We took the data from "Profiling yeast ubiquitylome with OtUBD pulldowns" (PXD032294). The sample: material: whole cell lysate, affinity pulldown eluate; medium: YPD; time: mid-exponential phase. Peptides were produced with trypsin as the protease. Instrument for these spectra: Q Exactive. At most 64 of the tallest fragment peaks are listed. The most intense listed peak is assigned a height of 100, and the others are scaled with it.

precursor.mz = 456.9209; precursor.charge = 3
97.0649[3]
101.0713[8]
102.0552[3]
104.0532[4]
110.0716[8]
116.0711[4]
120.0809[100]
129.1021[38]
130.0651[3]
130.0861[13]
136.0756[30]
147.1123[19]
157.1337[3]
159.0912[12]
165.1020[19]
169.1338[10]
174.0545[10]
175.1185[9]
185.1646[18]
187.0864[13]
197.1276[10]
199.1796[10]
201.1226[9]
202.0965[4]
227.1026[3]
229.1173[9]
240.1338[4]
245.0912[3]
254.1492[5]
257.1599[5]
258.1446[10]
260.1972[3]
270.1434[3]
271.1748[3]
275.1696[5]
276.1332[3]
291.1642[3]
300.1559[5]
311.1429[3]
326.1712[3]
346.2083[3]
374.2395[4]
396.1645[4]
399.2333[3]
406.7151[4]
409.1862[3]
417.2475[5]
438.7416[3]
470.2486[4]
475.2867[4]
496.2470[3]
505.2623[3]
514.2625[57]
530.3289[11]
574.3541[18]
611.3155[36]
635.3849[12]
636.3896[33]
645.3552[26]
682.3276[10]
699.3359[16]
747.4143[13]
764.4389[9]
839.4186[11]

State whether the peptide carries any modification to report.
None.

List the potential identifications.
RIEDPLDLAAQK
Posterior probability: 0.99

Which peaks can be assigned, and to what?
147.1123 (y1); 275.1696 (y2); 346.2083 (y3); 417.2475 (y4); 530.3289 (y5); 645.3552 (y6); 399.2333 (b3); 514.2625 (b4); 611.3155 (b5); 839.4186 (b7); 129.1021 (y1-H2O); 130.0861 (y1-NH3); 258.1446 (y2-NH3); 257.1599 (y5-NH3 2+); 496.2470 (b4-H2O); 300.1559 (internal DLA); 326.1712 (internal DPL); 101.0713 (imm. Q); 102.0552 (imm. E)